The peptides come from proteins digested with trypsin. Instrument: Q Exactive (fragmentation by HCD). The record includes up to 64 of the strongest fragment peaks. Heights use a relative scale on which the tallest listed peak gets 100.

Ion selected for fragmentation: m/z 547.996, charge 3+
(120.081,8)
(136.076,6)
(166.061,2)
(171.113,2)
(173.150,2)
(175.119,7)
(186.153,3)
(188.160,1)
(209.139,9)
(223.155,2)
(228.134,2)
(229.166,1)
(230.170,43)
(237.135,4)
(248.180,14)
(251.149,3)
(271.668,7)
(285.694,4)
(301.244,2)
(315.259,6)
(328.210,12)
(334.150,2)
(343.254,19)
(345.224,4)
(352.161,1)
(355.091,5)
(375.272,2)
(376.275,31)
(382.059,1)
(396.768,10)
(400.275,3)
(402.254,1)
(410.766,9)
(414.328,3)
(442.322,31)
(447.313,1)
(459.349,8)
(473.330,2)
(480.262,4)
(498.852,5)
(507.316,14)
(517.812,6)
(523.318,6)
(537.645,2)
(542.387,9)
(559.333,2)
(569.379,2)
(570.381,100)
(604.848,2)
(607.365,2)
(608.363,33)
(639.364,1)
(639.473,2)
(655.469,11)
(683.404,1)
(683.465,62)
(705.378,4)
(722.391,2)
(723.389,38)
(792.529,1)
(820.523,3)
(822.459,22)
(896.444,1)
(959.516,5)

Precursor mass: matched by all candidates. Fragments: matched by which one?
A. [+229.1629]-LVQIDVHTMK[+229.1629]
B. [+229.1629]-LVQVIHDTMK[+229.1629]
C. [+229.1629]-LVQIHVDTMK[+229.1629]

C; [+229.1629]-LVQIHVDTMK[+229.1629].

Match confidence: confident
Assigned peaks:
* 376.275 = y1
* 507.316 = y2
* 608.363 = y3
* 723.389 = y4
* 822.459 = y5
* 959.516 = y6
* 480.262 = y6++
* 343.254 = b1
* 442.322 = b2
* 570.381 = b3
* 683.465 = b4
* 820.523 = b5
* 410.766 = b5++
* 517.812 = b7++
* 705.378 = y4-H2O
* 402.254 = b5-NH3++
* 559.333 = b8-H2O++
* 315.259 = a1
* 414.328 = a2
* 542.387 = a3
* 655.469 = a4
* 792.529 = a5
* 209.139 = int(HV-CO)
* 223.155 = int(IH-CO)
* 228.134 = int(VQ)
* 237.135 = int(HV)
* 251.149 = int(IH)
* 352.161 = int(HVD)
* 230.170 = intact tag